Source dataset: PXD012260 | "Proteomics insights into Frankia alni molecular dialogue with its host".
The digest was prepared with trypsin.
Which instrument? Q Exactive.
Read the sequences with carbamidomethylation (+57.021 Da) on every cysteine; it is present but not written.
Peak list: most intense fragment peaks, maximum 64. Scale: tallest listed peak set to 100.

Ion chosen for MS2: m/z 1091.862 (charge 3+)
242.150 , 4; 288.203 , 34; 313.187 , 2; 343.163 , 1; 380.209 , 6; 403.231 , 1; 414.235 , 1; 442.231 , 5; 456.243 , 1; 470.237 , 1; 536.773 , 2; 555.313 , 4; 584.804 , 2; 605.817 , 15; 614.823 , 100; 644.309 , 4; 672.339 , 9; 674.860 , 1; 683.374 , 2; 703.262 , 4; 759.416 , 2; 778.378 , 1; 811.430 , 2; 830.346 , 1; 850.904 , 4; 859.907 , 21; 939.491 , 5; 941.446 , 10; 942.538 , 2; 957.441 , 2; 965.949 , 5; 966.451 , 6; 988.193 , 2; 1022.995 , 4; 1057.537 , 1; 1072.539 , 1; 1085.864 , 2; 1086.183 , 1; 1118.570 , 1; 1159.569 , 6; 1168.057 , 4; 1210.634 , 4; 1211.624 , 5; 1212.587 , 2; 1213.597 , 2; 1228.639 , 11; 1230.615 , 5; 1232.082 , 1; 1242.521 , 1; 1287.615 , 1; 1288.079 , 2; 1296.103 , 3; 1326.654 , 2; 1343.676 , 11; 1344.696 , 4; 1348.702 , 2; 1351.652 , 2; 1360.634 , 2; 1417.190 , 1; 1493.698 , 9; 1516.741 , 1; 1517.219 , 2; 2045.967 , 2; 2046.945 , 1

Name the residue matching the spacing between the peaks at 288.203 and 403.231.
Taking the difference yields 115.028, in agreement with aspartate (D), residue mass 115.027.

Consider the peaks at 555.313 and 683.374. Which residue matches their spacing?
Gap 128.061: glutamine (Q), residue mass 128.059.

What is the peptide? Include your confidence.
AAVAELQQQGYALPDYPDDPRTDAERDIR - high, 99%

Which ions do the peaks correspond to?
614.823 = y10^2+; 288.203 = y2; 859.907 = y14^2+; 605.817 = y10-H2O^2+; 1228.639 = y10; 1493.698 = b27^2+; 672.339 = y11^2+; 966.451 = y16^2+ M+1; 380.209 = y6^2+; 1159.569 = b11; 442.231 = b5; 1230.615 = b12; 965.949 = y16^2+; 939.491 = b9; 1211.624 = y10-NH3; 555.313 = b6; 242.150 = b3; 703.262 = internal-PDYPDD; 850.904 = y14-H2O^2+; 1168.057 = y20^2+; 1210.634 = y10-H2O; 1296.103 = y22^2+; 759.416 = y6; 2045.967 = b19; 1085.864 = p-H2O^3+; 957.441 = y16-NH3^2+; 1213.597 = b12-NH3; 1212.587 = b12-H2O; 313.187 = b4; 683.374 = b7; 1326.654 = b13-NH3; 811.430 = b8; 1516.741 = y26^2+; 1086.183 = p-NH3^3+; 403.231 = y3; 1287.615 = y22-NH3^2+; 470.237 = internal-DPRT; 1232.082 = y21^2+; 414.235 = a5; 778.378 = y13^2+